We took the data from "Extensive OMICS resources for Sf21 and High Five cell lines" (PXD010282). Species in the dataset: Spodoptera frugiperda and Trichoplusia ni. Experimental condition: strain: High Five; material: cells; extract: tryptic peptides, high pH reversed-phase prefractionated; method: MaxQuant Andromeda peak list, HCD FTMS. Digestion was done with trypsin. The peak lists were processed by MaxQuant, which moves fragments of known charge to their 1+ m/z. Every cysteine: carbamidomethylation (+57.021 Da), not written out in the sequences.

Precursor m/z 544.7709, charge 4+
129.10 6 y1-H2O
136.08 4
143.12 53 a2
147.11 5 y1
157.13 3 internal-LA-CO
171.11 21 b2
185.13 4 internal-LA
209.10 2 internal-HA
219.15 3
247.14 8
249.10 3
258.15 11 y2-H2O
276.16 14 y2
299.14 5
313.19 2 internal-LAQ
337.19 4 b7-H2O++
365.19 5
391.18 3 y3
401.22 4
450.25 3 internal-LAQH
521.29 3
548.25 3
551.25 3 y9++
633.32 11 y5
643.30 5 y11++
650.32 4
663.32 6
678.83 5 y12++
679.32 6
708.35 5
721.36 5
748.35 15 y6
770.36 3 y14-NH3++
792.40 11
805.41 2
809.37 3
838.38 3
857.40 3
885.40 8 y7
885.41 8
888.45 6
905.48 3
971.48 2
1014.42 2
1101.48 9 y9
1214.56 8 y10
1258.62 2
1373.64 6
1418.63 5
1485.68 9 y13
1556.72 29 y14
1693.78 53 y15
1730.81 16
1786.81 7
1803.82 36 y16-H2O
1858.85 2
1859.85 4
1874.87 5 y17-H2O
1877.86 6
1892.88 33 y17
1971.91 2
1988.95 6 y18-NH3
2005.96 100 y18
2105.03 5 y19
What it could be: {"AVLAQHAEAALSEHN[Deamidated]NKDEK": "95%"}
Modifications: deamidation on N15 | Elemental formula: C91H146N28O34 | Calculated monoisotopic mass: 2175.0556 Da | Precursor error: -0.5 ppm | Matched intensity: 75% | Backbone bonds with an ion: 16 of 19 | Protein: type I protein arginine methyltransferase (LOC113504193, A0A7E5WP84) | Residues: 342-361 | Organism: Trichoplusia ni | Neutral mass: 2175.054 Da | Residues the ladder does not order: A4-Q5, S12-E13, N16-K17